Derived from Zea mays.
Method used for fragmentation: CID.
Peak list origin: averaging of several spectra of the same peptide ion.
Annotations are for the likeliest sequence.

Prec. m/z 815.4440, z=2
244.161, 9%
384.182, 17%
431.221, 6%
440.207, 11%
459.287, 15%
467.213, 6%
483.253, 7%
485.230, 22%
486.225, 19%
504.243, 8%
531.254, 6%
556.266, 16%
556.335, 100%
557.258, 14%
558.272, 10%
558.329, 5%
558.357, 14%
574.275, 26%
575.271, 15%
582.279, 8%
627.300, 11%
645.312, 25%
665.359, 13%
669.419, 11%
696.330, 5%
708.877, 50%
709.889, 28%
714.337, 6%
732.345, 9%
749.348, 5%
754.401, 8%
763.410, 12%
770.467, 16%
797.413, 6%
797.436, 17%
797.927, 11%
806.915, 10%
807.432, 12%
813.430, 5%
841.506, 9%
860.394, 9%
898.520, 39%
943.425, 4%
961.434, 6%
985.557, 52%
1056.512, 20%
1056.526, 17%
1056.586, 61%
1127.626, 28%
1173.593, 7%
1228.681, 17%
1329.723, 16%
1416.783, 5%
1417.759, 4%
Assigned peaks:
| m/z | ion |
|---|---|
| 244.161 | y2 |
| 384.182 | b4-H2O |
| 459.287 | y4 |
| 485.230 | b5-H2O |
| 486.225 | b5-NH3 |
| 556.266 | b6-H2O |
| 556.335 | y5 |
| 557.258 | b6-NH3 |
| 574.275 | b6 |
| 575.271 | b6 iso1 |
| 627.300 | b7-H2O |
| 645.312 | b7 |
| 665.359 | y14^2 |
| 669.419 | y6 |
| 708.877 | y15^2 |
| 714.337 | b8-H2O |
| 732.345 | b8 |
| 770.467 | y7 |
| 806.915 | parent-NH3^2 |
| 841.506 | y8 |
| 860.394 | b10 |
| 898.520 | y9 |
| 943.425 | b11-H2O |
| 961.434 | b11 |
| 985.557 | y10 |
| 1056.526 | b12-H2O |
| 1056.586 | y11 |
| 1127.626 | y12 |
| 1228.681 | y13 |
| 1329.723 | y14 |
Best hit: NVSTTAASGATLPSKPK
Estimated probability: 99%
Mods: none
Molecular formula: C69H120N20O25
Residues whose order the peaks leave open: N1-V2, S14-K15, P16-K17